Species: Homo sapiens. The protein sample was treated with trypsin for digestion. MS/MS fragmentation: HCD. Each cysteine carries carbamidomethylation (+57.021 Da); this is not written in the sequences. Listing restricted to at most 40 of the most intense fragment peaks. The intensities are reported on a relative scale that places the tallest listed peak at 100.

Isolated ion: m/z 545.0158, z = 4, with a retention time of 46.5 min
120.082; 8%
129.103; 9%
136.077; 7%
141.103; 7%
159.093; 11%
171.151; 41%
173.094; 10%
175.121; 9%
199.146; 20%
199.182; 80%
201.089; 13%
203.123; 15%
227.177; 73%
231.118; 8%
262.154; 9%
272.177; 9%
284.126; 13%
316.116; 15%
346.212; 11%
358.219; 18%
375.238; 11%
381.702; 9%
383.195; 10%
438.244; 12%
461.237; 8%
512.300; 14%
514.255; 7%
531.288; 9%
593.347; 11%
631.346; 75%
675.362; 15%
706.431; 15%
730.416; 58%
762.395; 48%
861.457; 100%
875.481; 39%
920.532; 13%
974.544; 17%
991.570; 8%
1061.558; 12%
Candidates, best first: {"VVAEDADSGSNAWLSYHISR": 0.99}
PTMs: none
Chemical formula: C94H141N27O33
Theoretical neutral mass: 2176.0185 Da
Error: +7.1 ppm
Matched intensity: 33%
Cleavages seen: 10 of 19
Labelled peaks:
136.077 → imm(Y)
159.093 → imm(W)
171.151 → a2
175.121 → y1
199.146 → b2
262.154 → y2
316.116 → AED internal
375.238 → y3
381.702 → y6^2
438.244 → y7^2
512.300 → y4
514.255 → b5
531.288 → y8^2
675.362 → y5
762.395 → y6
875.481 → y7
1061.558 → y8